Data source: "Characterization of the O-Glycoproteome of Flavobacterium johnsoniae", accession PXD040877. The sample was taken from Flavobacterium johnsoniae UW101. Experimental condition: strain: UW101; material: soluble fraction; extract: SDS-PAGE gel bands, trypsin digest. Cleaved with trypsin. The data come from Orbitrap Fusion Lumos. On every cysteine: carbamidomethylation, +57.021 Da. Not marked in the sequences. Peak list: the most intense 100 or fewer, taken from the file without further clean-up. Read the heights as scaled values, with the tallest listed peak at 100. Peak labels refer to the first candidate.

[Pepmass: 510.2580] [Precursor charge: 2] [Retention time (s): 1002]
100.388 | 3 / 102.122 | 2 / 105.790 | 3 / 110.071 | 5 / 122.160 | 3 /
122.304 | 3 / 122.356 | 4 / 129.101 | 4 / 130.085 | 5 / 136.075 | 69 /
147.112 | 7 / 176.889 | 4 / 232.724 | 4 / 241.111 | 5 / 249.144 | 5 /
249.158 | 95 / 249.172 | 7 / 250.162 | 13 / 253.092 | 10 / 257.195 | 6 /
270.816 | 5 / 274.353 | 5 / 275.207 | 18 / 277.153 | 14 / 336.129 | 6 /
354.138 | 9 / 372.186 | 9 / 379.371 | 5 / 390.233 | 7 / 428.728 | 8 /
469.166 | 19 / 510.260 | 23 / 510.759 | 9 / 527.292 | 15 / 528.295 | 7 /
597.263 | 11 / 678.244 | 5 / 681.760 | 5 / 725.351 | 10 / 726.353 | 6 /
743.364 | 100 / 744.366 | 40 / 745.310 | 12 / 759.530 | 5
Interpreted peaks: 147.112 [y1], 275.207 [y2], 390.233 [y3], 527.292 [y4], 743.364 [y6], 372.186 [y6^2], 428.728 [y7^2], 277.153 [b2], 745.310 [b6], 129.101 [y1-18], 130.085 [y1-17], 257.195 [y2-18], 725.351 [y6-18], 249.158 [a2], 510.260 [prec^2], 253.092 [HD internal], 336.129 [SEH-18 internal], 354.138 [SEH internal], 469.166 [SEHD internal], 110.071 [imm H], 136.075 [imm Y], 250.162 [a2 iso1], 510.759 [prec^2 iso1], 528.295 [y4 iso1], 726.353 [y6-18 iso1], 744.366 [y6 iso1]
Best hit: YISEHDKK
Confidence: 0.99
Elemental formula: C45H70N12O15
Theoretical neutral mass: 1018.5084 Da
Error: -6.8 ppm
Intensity explained: 86%
From protein: 3-hydroxyacyl-CoA dehydrogenase, NAD-binding (Fjoh_4753, A5FAL7)
Taxon: Flavobacterium johnsoniae